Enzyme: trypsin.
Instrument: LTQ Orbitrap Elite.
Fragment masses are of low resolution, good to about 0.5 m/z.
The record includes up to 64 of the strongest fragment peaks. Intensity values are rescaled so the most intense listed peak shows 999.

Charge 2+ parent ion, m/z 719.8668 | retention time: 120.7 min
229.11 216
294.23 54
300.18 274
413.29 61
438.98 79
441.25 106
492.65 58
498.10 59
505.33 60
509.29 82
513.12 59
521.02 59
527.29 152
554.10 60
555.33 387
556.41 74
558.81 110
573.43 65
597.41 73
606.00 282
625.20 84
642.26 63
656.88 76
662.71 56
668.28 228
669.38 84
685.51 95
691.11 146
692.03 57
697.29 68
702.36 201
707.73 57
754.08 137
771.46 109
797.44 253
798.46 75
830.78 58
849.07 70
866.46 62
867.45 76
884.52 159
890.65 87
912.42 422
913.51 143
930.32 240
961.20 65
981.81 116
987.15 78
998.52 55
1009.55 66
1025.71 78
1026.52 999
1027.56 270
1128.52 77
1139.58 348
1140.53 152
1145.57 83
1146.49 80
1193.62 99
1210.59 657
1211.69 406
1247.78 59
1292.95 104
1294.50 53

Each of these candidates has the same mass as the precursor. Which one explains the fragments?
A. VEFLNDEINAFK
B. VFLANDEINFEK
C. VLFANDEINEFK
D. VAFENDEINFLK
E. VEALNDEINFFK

E fits best.

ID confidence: confident
Ions assigned: b2 at 229.11; y2 at 294.23; b3 at 300.18; b4 at 413.29; y3 at 441.25; b5-H2O at 509.29; b5 at 527.29; y4 at 555.33; y4 isotope at 556.41; y10^2 at 606.00; b6 at 642.26; y5 at 668.28; y5 isotope at 669.38; b7 at 771.46; y6 at 797.44; y6 isotope at 798.46; b8-H2O at 866.46; b8-NH3 at 867.45; b8 at 884.52; y7 at 912.42; y7 isotope at 913.51; b9 at 998.52; y8-NH3 at 1009.55; y8 at 1026.52; y8 isotope at 1027.56; b10-NH3 at 1128.52; y9 at 1139.58; y9 isotope at 1140.53; b10 at 1145.57; y10-NH3 at 1193.62; y10 at 1210.59; y10 isotope at 1211.69